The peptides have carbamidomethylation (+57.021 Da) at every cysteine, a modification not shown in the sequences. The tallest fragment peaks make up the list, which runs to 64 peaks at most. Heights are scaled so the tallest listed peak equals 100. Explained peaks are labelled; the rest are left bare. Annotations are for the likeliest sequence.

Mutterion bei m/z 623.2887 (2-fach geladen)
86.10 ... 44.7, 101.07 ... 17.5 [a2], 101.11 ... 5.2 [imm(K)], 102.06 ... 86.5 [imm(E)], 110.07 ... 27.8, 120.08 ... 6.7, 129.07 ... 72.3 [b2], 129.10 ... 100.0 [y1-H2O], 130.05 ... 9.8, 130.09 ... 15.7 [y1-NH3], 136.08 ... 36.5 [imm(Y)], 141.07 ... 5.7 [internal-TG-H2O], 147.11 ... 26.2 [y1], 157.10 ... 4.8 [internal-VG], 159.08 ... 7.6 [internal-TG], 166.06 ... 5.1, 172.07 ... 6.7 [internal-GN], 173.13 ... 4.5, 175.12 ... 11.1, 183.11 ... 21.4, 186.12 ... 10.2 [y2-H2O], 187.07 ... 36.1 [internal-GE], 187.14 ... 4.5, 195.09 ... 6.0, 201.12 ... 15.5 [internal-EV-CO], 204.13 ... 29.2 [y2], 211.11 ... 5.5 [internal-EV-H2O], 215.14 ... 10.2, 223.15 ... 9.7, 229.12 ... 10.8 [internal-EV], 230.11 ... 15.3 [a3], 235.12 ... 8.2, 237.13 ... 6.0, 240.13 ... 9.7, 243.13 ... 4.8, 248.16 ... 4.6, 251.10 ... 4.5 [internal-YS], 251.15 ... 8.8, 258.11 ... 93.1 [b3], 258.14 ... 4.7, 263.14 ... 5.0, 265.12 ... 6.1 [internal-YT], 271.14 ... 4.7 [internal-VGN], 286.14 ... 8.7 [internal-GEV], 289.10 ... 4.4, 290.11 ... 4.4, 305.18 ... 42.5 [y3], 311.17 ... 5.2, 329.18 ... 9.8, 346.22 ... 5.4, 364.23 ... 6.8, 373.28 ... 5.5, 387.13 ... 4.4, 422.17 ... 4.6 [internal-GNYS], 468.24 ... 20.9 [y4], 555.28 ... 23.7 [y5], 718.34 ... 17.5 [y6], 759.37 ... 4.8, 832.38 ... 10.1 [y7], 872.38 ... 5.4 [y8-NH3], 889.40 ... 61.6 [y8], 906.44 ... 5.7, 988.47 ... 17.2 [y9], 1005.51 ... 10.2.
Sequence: AGEVGNYSYTGK [very high, 99%]
PTMs: none
Chemical formula: C54H80N14O20
Monoisotopic mass: 1244.5673 Da
Precursor error: -3.6 ppm
Bond coverage: 10 of 11
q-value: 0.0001
Organism: Acetivibrio thermocellus
Measured neutral mass: 1244.563 Da
Order not shown by the fragments: A1-G2

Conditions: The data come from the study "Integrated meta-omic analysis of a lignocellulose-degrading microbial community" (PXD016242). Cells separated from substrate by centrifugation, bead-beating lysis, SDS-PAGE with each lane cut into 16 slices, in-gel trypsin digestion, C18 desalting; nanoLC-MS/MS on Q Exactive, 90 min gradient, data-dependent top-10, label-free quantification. The sample: organism: SEM1b microbial consortium (Ruminiclostridium thermocellum, Coprothermobacter proteolyticus, Methanothermobacter thermautotrophicus and others); material: cells from culture; medium: spruce cellulose medium; time: 13 h. The digest was prepared with trypsin. These are HCD spectra acquired on Q Exactive.